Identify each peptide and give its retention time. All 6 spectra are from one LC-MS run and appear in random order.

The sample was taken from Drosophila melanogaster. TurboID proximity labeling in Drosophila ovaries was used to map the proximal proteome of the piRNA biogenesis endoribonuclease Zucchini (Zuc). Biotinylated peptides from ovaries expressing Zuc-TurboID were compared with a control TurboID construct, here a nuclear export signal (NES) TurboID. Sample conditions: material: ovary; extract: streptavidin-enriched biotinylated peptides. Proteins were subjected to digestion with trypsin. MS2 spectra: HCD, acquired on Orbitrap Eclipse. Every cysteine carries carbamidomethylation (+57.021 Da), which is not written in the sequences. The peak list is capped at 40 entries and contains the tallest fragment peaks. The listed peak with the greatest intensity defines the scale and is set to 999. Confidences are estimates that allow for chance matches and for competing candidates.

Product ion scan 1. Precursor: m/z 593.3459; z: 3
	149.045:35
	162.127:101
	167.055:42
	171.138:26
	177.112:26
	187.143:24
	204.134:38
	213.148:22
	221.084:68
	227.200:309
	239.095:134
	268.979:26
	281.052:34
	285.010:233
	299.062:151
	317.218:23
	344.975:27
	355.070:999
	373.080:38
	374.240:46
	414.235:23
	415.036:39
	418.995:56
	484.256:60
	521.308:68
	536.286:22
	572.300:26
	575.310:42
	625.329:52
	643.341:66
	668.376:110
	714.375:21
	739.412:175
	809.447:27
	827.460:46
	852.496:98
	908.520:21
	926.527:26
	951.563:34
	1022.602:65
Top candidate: LTATGQAIAVLAFFGLGK - confident
Peak annotations:
	149.045:35 ?
	162.127:101 ?
	167.055:42 ?
	171.138:26 ?
	177.112:26 ?
	187.143:24 a2+
	204.134:38 y2+
	213.148:22 ?
	221.084:68 ?
	227.200:309 ?
	239.095:134 ?
	268.979:26 ?
	281.052:34 ?
	285.010:233 ?
	299.062:151 ?
	317.218:23 y3+
	344.975:27 ?
	355.070:999 ?
	373.080:38 ?
	374.240:46 y4+
	414.235:23 ?
	415.036:39 ?
	418.995:56 ?
	484.256:60 ?
	521.308:68 y5+
	536.286:22 ?
	572.300:26 b6+
	575.310:42 ?
	625.329:52 b7-H2O+
	643.341:66 b7+
	668.376:110 y6+
	714.375:21 ?
	739.412:175 y7+
	809.447:27 b9-H2O+
	827.460:46 b9+
	852.496:98 y8+
	908.520:21 b10-H2O+
	926.527:26 b10+
	951.563:34 y9+
	1022.602:65 y10+
Recorded at 91.3 min

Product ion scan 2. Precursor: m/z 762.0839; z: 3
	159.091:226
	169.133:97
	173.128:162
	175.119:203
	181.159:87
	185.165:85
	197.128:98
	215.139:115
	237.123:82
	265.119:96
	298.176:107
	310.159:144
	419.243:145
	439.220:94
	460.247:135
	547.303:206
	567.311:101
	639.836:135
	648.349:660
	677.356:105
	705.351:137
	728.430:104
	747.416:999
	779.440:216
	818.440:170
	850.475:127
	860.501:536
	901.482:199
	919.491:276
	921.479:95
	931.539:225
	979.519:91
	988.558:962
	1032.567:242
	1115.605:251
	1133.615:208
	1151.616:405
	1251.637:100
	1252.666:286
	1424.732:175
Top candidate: KVNSEFLTLTYGALVTQMLR - confident
Peak annotations:
	159.091:226 ?
	169.133:97 ?
	173.128:162 ?
	175.119:203 y1+
	181.159:87 ?
	185.165:85 ?
	197.128:98 internal LT-H2O
	215.139:115 internal LT
	237.123:82 internal TY-CO
	265.119:96 internal TY
	298.176:107 ?
	310.159:144 ?
	419.243:145 y3+
	439.220:94 ?
	460.247:135 b8++
	547.303:206 y4+
	567.311:101 b10++
	639.836:135 b11-H2O++
	648.349:660 y5+
	677.356:105 b12++
	705.351:137 b6+
	728.430:104 ?
	747.416:999 y6+
	779.440:216 ?
	818.440:170 b7+
	850.475:127 ?
	860.501:536 y7+
	901.482:199 b8-H2O+
	919.491:276 b8+
	921.479:95 ?
	931.539:225 y8+
	979.519:91 ?
	988.558:962 y9+
	1032.567:242 b9+
	1115.605:251 b10-H2O+
	1133.615:208 b10+
	1151.616:405 y10+
	1251.637:100 ?
	1252.666:286 y11+
	1424.732:175 b13+
Recorded at 78.0 min

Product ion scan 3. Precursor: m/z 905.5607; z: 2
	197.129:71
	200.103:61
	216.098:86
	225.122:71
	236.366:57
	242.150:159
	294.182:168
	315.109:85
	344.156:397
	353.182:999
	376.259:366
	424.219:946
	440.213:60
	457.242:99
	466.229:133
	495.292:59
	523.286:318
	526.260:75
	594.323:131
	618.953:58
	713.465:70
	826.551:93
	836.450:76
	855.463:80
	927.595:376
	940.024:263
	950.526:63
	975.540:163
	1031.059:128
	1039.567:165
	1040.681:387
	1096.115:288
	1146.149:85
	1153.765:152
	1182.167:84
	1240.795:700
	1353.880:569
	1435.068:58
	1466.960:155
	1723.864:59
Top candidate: TNQIISLITLQILLAR - confident
Peak annotations:
	197.129:71 ?
	200.103:61 ?
	216.098:86 b2+
	225.122:71 ?
	236.366:57 ?
	242.150:159 ?
	294.182:168 ?
	315.109:85 ?
	344.156:397 b3+
	353.182:999 ?
	376.259:366 ?
	424.219:946 ?
	440.213:60 b4-NH3+
	457.242:99 b4+
	466.229:133 ?
	495.292:59 ?
	523.286:318 ?
	526.260:75 ?
	594.323:131 ?
	618.953:58 ?
	713.465:70 y6+
	826.551:93 y7+
	836.450:76 ?
	855.463:80 ?
	927.595:376 y8+
	940.024:263 ?
	950.526:63 ?
	975.540:163 ?
	1031.059:128 ?
	1039.567:165 ?
	1040.681:387 y9+
	1096.115:288 ?
	1146.149:85 ?
	1153.765:152 y10+
	1182.167:84 ?
	1240.795:700 y11+
	1353.880:569 y12+
	1435.068:58 ?
	1466.960:155 y13+
	1723.864:59 ?
Recorded at 92.9 min

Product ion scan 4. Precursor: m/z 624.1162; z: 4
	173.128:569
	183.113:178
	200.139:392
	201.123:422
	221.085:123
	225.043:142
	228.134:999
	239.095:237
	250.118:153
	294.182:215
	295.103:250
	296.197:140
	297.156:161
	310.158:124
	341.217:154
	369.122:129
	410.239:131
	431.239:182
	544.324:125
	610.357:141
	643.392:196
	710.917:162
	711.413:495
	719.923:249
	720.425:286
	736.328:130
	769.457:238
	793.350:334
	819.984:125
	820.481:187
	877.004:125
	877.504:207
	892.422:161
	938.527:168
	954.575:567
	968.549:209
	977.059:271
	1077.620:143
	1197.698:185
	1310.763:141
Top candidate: INISLSLNTVQIDKPTIVLHFK - confident
Peak annotations:
	173.128:569 internal IS-CO
	183.113:178 internal IS-H2O
	200.139:392 a2+
	201.123:422 internal IS
	221.085:123 ?
	225.043:142 ?
	228.134:999 b2+
	239.095:237 ?
	250.118:153 ?
	294.182:215 y2+
	295.103:250 ?
	296.197:140 ?
	297.156:161 ?
	310.158:124 ?
	341.217:154 b3+
	369.122:129 ?
	410.239:131 b4-H2O+
	431.239:182 y3+
	544.324:125 y4+
	610.357:141 b6-H2O+
	643.392:196 y5+
	710.917:162 y12-H2O++
	711.413:495 y12-NH3++
	719.923:249 y12++
	720.425:286 y12++ M+1
	736.328:130 ?
	769.457:238 y13++
	793.350:334 ?
	819.984:125 y14++
	820.481:187 y14++ M+1
	877.004:125 y15++
	877.504:207 y15++ M+1
	892.422:161 ?
	938.527:168 b9-H2O+
	954.575:567 y8+
	968.549:209 y17-NH3++
	977.059:271 y17++
	1077.620:143 ?
	1197.698:185 y10+
	1310.763:141 ?
Recorded at 58.5 min

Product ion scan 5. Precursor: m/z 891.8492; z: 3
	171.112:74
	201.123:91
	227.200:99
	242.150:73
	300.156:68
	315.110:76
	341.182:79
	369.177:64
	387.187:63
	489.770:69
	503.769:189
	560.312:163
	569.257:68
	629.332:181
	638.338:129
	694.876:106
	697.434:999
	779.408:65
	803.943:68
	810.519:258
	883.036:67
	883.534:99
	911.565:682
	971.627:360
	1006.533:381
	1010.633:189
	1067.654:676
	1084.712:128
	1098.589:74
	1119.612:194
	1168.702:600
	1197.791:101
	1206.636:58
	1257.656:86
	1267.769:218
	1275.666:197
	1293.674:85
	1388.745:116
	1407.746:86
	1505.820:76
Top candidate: ILDNHSVNLISSIVTGVTIPLLAQR - confident
Peak annotations:
	171.112:74 ?
	201.123:91 internal IS
	227.200:99 ?
	242.150:73 ?
	300.156:68 ?
	315.110:76 ?
	341.182:79 ?
	369.177:64 ?
	387.187:63 ?
	489.770:69 ?
	503.769:189 b9++
	560.312:163 b10++
	569.257:68 ?
	629.332:181 ?
	638.338:129 b12-H2O++
	694.876:106 b13-H2O++
	697.434:999 y6+
	779.408:65 b7+
	803.943:68 b15++
	810.519:258 y7+
	883.036:67 ?
	883.534:99 ?
	911.565:682 y8+
	971.627:360 ?
	1006.533:381 b9+
	1010.633:189 y9+
	1067.654:676 y10+
	1084.712:128 ?
	1098.589:74 ?
	1119.612:194 b10+
	1168.702:600 y11+
	1197.791:101 ?
	1206.636:58 b11+
	1257.656:86 ?
	1267.769:218 y12+
	1275.666:197 b12-H2O+
	1293.674:85 b12+
	1388.745:116 b13-H2O+
	1407.746:86 ?
	1505.820:76 b14+
Recorded at 91.1 min

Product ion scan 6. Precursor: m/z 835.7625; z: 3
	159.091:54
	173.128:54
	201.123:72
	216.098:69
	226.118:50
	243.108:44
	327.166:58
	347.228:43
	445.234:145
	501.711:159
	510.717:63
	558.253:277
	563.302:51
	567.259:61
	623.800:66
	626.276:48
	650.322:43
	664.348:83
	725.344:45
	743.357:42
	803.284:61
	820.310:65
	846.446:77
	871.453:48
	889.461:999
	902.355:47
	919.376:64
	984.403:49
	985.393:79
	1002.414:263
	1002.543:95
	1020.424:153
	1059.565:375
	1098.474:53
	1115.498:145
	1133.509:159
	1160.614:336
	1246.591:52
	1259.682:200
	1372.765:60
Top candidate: QNFGEDEVTIIVTGLPQTSETVK - confident
Peak annotations:
	159.091:54 ?
	173.128:54 internal VT-CO
	201.123:72 internal VT
	216.098:69 ?
	226.118:50 internal PQ
	243.108:44 b2+
	327.166:58 internal PQT
	347.228:43 y3+
	445.234:145 y8++
	501.711:159 ?
	510.717:63 ?
	558.253:277 ?
	563.302:51 y5+
	567.259:61 ?
	623.800:66 ?
	626.276:48 ?
	650.322:43 ?
	664.348:83 y6+
	725.344:45 ?
	743.357:42 ?
	803.284:61 b7-NH3+
	820.310:65 b7+
	846.446:77 ?
	871.453:48 y8-H2O+
	889.461:999 y8+
	902.355:47 b8-NH3+
	919.376:64 b8+
	984.403:49 ?
	985.393:79 ?
	1002.414:263 b9-H2O+
	1002.543:95 y9+
	1020.424:153 b9+
	1059.565:375 y10+
	1098.474:53 ?
	1115.498:145 b10-H2O+
	1133.509:159 b10+
	1160.614:336 y11+
	1246.591:52 b11+
	1259.682:200 y12+
	1372.765:60 y13+
Recorded at 50.9 min